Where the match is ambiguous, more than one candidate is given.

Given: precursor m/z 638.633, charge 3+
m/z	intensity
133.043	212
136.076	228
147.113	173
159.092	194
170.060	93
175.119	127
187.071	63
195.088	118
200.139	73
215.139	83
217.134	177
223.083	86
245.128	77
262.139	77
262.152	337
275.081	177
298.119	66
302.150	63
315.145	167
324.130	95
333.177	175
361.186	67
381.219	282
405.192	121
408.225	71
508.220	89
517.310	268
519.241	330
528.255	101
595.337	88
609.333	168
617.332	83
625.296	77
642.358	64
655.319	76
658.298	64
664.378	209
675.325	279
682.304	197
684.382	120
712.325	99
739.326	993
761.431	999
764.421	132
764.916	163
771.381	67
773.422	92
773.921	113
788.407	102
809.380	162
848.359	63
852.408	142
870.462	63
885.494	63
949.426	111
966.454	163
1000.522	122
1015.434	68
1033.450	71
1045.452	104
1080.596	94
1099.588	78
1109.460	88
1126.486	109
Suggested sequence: WQVNFLC(cam)NLGYGEADK 99%
Modified residues: carbamidomethylation on C7; Monoisotopic mass: 1912.8778 Da; Matched intensity: 43%; Bonds covered: 12 of 15; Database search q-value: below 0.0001; Protein match: Putative NADH dehydrogenase/NAD(P)H nitroreductase H16_A1142 (nfnB1, Q0KCI8); Location: 163-178; Taxon: Cupriavidus necator
Annotated peaks: 147.113 = y1; 262.139 = y2; 333.177 = y3; 519.241 = y5; 682.304 = y6; 739.326 = y7; 852.408 = y8; 966.454 = y9; 1126.486 = y10; 315.145 = b2; 528.255 = b4; 675.325 = b5; 788.407 = b6; 949.426 = y9-NH3; 1109.460 = y10-NH3; 298.119 = b2-NH3; 658.298 = b5-NH3; 771.381 = b6-NH3; 1045.452 = b8-NH3; 361.186 = int. VNF; 133.043 = Imm-C(cam); 136.076 = Imm-Y; 159.092 = Imm-W
Apparently also in the isolation window: NPTLC(cam)FDTTVPFGLTAR (3+), giving 175.119 = y1; 517.310 = y5; 664.378 = y6; 761.431 = y7; 848.359 = b7

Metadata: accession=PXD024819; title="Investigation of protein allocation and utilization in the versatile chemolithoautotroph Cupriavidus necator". Source organism: Cupriavidus necator H16. Experimental condition: strain: H16 (DSM 428); genome: GCA_000009285.2; material: whole cells; setting: chemostat steady state; medium: minimal medium, ammonium limitation (fructose carbon source); dilution rate: 0.20 per hour. Protease for the digest: trypsin. Instrument: Q Exactive HF (fragmentation by HCD).